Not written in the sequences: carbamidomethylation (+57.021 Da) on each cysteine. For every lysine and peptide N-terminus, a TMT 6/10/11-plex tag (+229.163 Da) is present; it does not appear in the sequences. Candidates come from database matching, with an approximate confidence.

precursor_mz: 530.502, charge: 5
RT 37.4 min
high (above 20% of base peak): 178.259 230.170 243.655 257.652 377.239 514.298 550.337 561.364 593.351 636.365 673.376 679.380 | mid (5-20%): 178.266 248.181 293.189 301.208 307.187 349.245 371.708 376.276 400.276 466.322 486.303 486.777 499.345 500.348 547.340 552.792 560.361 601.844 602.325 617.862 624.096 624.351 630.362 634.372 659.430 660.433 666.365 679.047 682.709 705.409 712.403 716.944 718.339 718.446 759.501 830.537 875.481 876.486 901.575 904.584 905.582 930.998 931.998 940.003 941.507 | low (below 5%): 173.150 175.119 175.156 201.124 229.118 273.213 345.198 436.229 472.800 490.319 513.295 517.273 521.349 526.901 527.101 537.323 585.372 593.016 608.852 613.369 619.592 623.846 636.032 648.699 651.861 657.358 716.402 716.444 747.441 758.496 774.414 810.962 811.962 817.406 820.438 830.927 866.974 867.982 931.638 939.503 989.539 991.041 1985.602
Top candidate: FHVEEEGKGKDASGNK
Confidence in the match: 99%
PTMs: only the fixed ones
Molecular formula: C105[13C]16H194N26[15N]4O35
Matched intensity: 53%
Cleavages seen: 13 of 15
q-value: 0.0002
Fragment assignments: 201.124: internal VE-CO, 229.118: internal VE, 230.170: cleaved tag, 257.652: b2^2, 307.187: b3^2, 349.245: a1, 371.708: b4^2, 376.276: y1, 377.239: b1, 436.229: b5^2, 486.303: a2, 490.319: y2, 514.298: b2, 526.901: parent-H2O^5, 527.101: parent-NH3^5, 547.340: y3, 550.337: y10^3, 585.372: a3, 593.351: y11^3, 608.852: y8-H2O^2, 613.369: b3, 617.862: y8^2, 634.372: y4, 636.365: y12^3, 648.699: b11^3, 673.376: internal EEGK, 679.380: y13^3, 705.409: y5, 712.403: y14^3, 820.438: y6

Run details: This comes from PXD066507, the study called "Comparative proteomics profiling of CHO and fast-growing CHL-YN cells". Origin (species): Cricetulus griseus. Conditions of this sample: tmt channels: CHO-K1-IgG cells, CHL-YN-IgG cells, lung tissue (triplicates); fraction: 12. Cleavage enzyme: trypsin. Which instrument and fragmentation? Orbitrap Fusion Lumos and HCD.